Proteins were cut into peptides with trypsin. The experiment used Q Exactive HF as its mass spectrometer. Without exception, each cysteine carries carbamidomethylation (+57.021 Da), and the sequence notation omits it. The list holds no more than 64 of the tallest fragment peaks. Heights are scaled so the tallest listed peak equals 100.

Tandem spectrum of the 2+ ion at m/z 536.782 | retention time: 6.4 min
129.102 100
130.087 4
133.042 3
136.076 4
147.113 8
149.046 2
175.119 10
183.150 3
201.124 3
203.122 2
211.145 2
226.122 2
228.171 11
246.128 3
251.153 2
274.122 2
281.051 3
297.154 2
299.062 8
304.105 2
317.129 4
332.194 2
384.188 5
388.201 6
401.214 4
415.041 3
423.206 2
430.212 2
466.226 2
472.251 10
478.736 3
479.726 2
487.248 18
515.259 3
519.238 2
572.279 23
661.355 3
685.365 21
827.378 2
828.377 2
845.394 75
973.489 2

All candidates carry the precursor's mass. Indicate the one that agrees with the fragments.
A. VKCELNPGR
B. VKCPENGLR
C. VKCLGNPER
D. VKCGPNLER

Best fit: C
The matched b and y ions number 8 for A, 8 for B, 10 for C and 8 for D.

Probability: 0.99
Fragment annotation:
| m/z | ion |
|---|---|
| 175.119 | y1 |
| 401.214 | y3 |
| 515.259 | y4 |
| 572.279 | y5 |
| 685.365 | y6 |
| 845.394 | y7 |
| 973.489 | y8 |
| 487.248 | y8++ |
| 228.171 | b2 |
| 388.201 | b3 |
| 384.188 | y3-NH3 |
| 827.378 | y7-H2O |
| 478.736 | y8-NH3++ |
| 211.145 | b2-NH3 |
| 246.128 | internal-CL-CO |
| 274.122 | internal-CL |
| 133.042 | imm C(cam) |
| 828.377 | y7-H2O iso1 |